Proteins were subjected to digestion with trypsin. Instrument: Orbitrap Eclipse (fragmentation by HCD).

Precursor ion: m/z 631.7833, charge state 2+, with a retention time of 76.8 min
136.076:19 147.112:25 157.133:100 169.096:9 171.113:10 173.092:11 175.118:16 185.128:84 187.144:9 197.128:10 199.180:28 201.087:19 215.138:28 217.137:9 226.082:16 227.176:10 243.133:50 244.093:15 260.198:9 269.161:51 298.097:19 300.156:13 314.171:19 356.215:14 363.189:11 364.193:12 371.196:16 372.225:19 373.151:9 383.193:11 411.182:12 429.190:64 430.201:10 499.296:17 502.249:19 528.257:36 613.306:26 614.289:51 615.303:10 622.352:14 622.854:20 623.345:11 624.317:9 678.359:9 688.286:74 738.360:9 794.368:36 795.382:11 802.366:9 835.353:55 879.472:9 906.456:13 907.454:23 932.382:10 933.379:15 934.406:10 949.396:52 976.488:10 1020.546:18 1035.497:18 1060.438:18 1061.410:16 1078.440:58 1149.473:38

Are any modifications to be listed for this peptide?
Yes, the following: carbamidomethylation on C6 and carbamidomethylation on C8.

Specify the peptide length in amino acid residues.
Number of residues: 10.

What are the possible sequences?
LAENFC(cam)VC(cam)HL
Conf.: high
Next best: none close

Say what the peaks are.
157.133	a2
173.092	AE-CO internal
185.128	b2
201.087	AE internal
226.082	EN-H2O internal
244.093	EN internal
269.161	y2
298.097	C(cam)H internal
314.171	b3
411.182	b4-NH3
429.190	y3
528.257	y4
688.286	y5
835.353	y6
949.396	y7
1060.438	y8-H2O
1061.410	y8-NH3
1078.440	y8
1149.473	y9

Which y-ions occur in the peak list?
y2, y3, y4, y5, y6, y7, y8 and y9.